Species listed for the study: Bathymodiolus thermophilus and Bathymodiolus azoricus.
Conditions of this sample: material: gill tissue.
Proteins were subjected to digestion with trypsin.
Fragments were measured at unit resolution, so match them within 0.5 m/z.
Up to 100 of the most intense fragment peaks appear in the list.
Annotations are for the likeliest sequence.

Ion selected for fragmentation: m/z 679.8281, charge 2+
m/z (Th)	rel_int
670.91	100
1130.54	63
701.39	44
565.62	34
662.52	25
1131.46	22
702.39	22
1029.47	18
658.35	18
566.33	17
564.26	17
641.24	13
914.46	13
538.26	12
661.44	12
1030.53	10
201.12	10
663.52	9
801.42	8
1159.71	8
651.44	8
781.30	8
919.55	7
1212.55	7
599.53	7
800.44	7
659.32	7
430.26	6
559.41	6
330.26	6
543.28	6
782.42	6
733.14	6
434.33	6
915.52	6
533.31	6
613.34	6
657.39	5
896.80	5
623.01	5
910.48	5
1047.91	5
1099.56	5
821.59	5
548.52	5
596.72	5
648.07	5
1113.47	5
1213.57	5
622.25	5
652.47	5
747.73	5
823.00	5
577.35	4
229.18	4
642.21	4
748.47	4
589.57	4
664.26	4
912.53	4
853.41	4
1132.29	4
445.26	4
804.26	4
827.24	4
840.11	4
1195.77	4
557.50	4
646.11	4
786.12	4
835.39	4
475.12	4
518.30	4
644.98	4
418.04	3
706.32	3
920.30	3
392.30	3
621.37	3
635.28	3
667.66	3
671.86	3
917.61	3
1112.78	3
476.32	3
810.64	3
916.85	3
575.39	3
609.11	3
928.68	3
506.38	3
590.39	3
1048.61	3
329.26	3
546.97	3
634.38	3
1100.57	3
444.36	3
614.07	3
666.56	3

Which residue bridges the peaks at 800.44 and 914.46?
A gap of 114.02 fits asparagine (N), residue mass 114.04.

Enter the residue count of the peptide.
Length: 11 residues.

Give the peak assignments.
538.26 (y4) | 701.39 (y5 +Y) | 800.44 (y6 +V) | 914.46 (y7 +N) | 1029.47 (y8 +D) | 1130.54 (y9 +T) | 565.62 (y9²⁺) | 229.18 (b2 +DI) | 330.26 (b3 +T) | 445.26 (b4 +D) | 658.35 (b6 +NV) | 1099.56 (b9 +YDY) | 1212.55 (b10 +L) | 1113.47 (y9-NH3) | 641.24 (b6-NH3) | 201.12 (a2) | 670.91 (p-H2O²⁺) | 642.21 (b6-NH3 13C) | 659.32 (b6 13C) | 702.39 (y5 13C) | 915.52 (y7 13C) | 1030.53 (y8 13C) | 1100.57 (b9 13C) | 1131.46 (y9 13C) | 1213.57 (b10 13C)

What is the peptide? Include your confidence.
DITDNVYDYLK [0.99]

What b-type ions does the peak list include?
b2, b3, b4, b6, b9 and b10.

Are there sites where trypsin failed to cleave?
Missed cleavages: none.

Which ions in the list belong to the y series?
y4, y5, y6, y7, y8 and y9.

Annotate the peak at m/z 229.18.
The signal at m/z 229.18 is annotated b2: the first 2 residues (DI), charge 1+.